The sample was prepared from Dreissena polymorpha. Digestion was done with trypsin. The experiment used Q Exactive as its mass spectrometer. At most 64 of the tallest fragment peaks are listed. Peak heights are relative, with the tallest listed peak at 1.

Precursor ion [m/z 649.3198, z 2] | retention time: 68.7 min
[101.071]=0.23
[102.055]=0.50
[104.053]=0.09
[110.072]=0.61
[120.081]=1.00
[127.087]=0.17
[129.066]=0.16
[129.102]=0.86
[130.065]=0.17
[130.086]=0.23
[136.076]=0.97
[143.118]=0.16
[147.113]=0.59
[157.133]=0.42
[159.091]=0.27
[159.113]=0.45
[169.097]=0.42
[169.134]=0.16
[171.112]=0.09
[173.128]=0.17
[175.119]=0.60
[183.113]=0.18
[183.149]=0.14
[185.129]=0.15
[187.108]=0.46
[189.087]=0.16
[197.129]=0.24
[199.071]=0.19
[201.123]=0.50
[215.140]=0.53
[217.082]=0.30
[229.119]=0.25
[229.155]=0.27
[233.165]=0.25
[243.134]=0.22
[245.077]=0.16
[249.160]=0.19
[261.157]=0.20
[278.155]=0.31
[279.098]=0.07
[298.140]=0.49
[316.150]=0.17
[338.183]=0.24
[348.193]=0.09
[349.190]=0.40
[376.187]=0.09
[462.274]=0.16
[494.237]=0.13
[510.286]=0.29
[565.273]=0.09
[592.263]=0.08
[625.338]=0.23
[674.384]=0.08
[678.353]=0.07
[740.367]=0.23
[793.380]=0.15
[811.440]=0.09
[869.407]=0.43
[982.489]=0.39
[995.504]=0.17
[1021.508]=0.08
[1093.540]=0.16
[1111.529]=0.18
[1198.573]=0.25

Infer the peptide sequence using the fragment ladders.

Precursor m/z = 649.3198, charge = 2+, neutral mass = 1296.625 Da.

Reading the y ions from the C-terminus, with water plus a proton (19.018) as the start:
y1 147.113: +128.095 = K
y2 278.155: +131.042 = M
y3 349.190: +71.035 = A
y4 462.274: +113.084 = L/I
y5 625.338: +163.064 = Y
y6 740.367: +115.029 = D
y7 869.407: +129.040 = E
y8 982.489: +113.082 = L/I
y9 1111.529: +129.040 = E
y10 1198.573: +87.044 = S
Intact peptide (MH+) less the final y ion: 99.06 = V

b series read N-terminus first; origin at a proton (1.007):
b2 187.108: +186.101 = a mass that would fit S + V
b3 316.150: +129.042 = E

matched_peptide = VSELEDYLAMK; calculated_mass = 1296.627 Da. Note that the steps do not separate L from I.

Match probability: 99%
Peaks accounted for:
147.11,y1
278.16,y2
349.19,y3
462.27,y4
625.34,y5
740.37,y6
869.41,y7
982.49,y8
1111.53,y9
1198.57,y10
187.11,b2
316.15,b3
129.10,y1-H2O
130.09,y1-NH3
169.10,b2-H2O
298.14,b3-H2O
159.11,a2
348.19,internal YLA
102.06,imm(E)
104.05,imm(M)
136.08,imm(Y)